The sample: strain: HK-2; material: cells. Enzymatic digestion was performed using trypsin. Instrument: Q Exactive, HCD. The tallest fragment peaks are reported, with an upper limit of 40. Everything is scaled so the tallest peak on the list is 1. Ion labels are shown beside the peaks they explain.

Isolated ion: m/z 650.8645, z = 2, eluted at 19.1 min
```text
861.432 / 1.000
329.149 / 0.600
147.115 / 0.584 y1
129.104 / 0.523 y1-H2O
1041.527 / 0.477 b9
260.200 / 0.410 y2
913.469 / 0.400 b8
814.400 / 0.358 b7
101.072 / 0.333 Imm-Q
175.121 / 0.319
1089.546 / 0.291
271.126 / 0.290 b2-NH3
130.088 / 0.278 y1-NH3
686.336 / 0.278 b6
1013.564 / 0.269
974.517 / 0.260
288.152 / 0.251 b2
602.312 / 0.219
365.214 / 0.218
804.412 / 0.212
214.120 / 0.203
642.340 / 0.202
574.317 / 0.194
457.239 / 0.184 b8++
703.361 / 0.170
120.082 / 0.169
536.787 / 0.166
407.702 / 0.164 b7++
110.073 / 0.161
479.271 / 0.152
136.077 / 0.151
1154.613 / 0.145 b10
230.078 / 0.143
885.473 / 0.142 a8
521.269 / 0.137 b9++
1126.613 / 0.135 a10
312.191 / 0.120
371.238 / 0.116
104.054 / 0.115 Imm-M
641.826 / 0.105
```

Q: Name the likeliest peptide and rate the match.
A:
1. MRPVSDQVQIK	99%

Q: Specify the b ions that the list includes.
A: b2, b6, b7, b8, b9 and b10.

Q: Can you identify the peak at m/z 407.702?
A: The annotation at m/z 407.702 is b7++, which stands for the first 7 residues (MRPVSDQ), charge 2+.

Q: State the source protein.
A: PAT complex subunit CCDC47 (CCDC47, Q96A33), residues 238 to 248.

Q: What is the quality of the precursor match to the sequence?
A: The calculated m/z equals 650.8557; accordingly, the error equals +13.5 ppm.